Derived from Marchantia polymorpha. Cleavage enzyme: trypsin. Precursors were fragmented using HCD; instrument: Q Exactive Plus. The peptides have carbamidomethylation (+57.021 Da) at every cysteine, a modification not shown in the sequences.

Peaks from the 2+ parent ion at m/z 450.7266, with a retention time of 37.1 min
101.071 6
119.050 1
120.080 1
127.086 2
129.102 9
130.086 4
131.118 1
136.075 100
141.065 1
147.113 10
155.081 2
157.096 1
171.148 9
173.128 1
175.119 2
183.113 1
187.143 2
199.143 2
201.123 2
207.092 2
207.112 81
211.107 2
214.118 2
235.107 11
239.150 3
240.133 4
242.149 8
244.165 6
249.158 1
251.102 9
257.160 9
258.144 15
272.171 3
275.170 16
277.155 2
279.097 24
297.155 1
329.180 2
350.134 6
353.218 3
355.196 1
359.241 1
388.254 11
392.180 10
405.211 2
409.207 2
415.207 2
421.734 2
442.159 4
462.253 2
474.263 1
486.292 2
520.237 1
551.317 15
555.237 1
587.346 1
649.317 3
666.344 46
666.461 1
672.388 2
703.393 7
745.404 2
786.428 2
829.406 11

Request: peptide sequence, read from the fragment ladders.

The neutral mass is 899.439 Da for the 2+ precursor at m/z 450.7266.

In the y series, reading runs from the C-terminus and begins at water plus a proton (19.018):
y1 147.113: +128.095 = K
y2 275.170: +128.057 = Q
y3 388.254: +113.084 = L/I
y4 551.317: +163.063 = Y
y5 666.344: +115.027 = D
y6 829.406: +163.062 = Y
Interval from the last y ion to the full peptide (MH+): 71.04 = A

With a proton (1.007) as the starting point, the b ladder from the N-terminus reads:
b2 235.107: +234.100 = a gap that could be A + Y, or F + S, or H + P
b3 350.134: +115.027 = D

So the match is AYDYLQK, and its mass works out to 899.439 Da. Telling L from I takes more than these masses.

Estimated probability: 99%
Fragment matches:
136.075 imm Y
207.112 a2
666.344 y5
279.097 internal YD
275.170 y2
551.317 y4
258.144 y2-NH3
235.107 b2
829.406 y6
388.254 y3
392.180 internal DYL
147.113 y1
257.160 y2-H2O
129.102 y1-H2O
251.102 internal YD-CO
242.149 internal LQ
101.071 imm Q
350.134 b3
130.086 y1-NH3
442.159 internal YDY
649.317 y5-NH3
415.207 y6++
277.155 internal YL
405.211 internal YLQ
249.158 internal YL-CO
520.237 internal DYLQ